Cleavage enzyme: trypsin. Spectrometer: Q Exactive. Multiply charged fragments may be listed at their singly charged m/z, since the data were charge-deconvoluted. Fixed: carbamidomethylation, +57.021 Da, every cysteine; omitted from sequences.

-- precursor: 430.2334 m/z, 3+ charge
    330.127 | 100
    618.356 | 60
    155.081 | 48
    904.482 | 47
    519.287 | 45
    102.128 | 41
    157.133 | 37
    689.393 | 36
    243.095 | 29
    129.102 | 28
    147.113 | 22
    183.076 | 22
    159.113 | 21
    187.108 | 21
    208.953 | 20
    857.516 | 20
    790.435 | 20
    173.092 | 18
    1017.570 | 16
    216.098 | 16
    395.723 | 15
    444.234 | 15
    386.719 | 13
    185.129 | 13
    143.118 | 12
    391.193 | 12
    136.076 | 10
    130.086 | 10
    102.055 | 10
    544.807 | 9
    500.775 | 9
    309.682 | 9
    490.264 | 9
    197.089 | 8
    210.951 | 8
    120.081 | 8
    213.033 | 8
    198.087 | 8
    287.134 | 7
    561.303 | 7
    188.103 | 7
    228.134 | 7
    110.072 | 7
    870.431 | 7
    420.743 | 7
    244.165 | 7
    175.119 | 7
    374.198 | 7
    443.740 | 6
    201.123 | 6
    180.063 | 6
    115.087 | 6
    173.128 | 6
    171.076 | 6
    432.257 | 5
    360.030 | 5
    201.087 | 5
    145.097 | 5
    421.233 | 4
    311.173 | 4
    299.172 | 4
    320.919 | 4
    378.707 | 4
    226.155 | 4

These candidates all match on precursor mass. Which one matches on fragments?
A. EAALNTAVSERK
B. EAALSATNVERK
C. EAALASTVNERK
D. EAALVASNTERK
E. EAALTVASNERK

Result: A, EAALNTAVSERK. Per candidate, the matched b and y ions number 12 for A, 6 for B, 6 for C, 6 for D and 6 for E.

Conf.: 99%
Ion assignments: 102.055 is a1 | 129.102 is y1-H2O | 130.086 is y1-NH3 | 147.113 is y1 | 173.092 is a2 | 183.076 is b2-H2O | 201.087 is b2 | 287.134 is internal NTA | 299.172 is internal ALN | 309.682 is y5²⁺ | 386.719 is y7-H2O²⁺ | 395.723 is y7²⁺ | 432.257 is y3 | 443.740 is y8-H2O²⁺ | 444.234 is y8-NH3²⁺ | 500.775 is y9-NH3²⁺ | 519.287 is y4 | 544.807 is y10²⁺ | 618.356 is y5 | 689.393 is y6 | 790.435 is y7 | 904.482 is y8 | 1017.570 is y9